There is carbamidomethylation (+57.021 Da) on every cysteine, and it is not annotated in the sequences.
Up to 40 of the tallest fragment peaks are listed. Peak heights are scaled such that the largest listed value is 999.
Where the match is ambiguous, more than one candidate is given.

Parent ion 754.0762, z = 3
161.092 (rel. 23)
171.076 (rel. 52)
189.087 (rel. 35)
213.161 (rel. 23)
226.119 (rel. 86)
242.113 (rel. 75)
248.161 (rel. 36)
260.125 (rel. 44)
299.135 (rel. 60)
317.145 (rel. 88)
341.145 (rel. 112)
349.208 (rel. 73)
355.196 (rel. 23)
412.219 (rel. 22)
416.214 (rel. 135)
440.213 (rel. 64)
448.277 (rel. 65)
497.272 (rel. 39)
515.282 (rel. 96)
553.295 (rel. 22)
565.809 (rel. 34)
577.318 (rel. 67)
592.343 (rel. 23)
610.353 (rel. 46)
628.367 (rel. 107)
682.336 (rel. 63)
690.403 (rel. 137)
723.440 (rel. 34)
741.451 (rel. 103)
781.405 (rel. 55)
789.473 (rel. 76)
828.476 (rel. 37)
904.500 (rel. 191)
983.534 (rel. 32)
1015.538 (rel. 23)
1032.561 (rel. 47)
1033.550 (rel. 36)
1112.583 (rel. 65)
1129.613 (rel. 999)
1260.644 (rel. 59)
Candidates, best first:
  STQVVLLSATMPQDVLEVTTK (0.99)
Modified residues: none; Formula: C98H170N24O34S; Mass error: +1.6 ppm; Cleavages seen: 17 of 20; Observed mass: 2259.207 Da; Peptide ends: one end was not made by the enzyme
Fragment matches:
- a2, 161.092
- b2-H2O, 171.076
- b2, 189.087
- internal VL, 213.161
- internal PQ, 226.119
- internal SAT-H2O, 242.113
- y2, 248.161
- internal SAT, 260.125
- b3-H2O, 299.135
- b3, 317.145
- internal PQD, 341.145
- y3, 349.208
- b4, 416.214
- internal PQDV, 440.213
- y4, 448.277
- b5-H2O, 497.272
- b5, 515.282
- internal PQDVL, 553.295
- y5, 577.318
- b6-H2O, 610.353
- b6, 628.367
- internal PQDVLE, 682.336
- y6, 690.403
- b7-H2O, 723.440
- b7, 741.451
- y7, 789.473
- b8, 828.476
- y8, 904.500
- b10-NH3, 983.534
- y9-NH3, 1015.538
- y9, 1032.561
- y10-NH3, 1112.583
- y10, 1129.613
- y11, 1260.644

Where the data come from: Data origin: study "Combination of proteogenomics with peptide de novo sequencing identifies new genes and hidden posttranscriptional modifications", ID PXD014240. Material from Sordaria macrospora was analysed. Conditions of this sample: strain: R19027 (wild type); genotype: wild type; genome: PRJNA391581; material: mycelium; time: 7 days; medium: BMM liquid medium; method: trypsin digestion, pH 8. Proteins were cut into peptides with trypsin.